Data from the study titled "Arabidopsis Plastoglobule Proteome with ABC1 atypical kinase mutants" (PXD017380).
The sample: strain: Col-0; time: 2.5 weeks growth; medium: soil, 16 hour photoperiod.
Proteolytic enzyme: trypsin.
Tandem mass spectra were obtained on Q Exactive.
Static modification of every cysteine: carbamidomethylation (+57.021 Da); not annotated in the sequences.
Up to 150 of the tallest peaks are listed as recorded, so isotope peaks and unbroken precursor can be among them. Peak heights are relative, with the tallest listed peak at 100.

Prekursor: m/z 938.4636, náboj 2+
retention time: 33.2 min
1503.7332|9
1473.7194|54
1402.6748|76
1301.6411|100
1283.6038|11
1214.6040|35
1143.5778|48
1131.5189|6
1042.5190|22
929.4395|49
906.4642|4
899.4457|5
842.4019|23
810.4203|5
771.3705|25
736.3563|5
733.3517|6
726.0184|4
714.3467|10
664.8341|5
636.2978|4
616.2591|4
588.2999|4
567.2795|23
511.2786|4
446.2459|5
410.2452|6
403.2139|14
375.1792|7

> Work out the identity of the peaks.
567.2795,y(4)
714.3467,y(5)
733.3517,b(8)
771.3705,y(6)
842.4019,y(7)
906.4642,precursor-CH4SO++
929.4395,y(8)
1042.5190,y(9)
1143.5778,y(10)
1214.6040,y(11)
1283.6038,y(12)-H2O
1301.6411,y(12)
1402.6748,y(13)
1473.7194,y(14)

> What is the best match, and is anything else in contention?
VGVM[Oxidation]ATSATLSAGFYQEK
Match confidence: 0.99

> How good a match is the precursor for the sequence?
m/z (calc) = 938.4615; error = +2.3 ppm.

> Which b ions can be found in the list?
b8.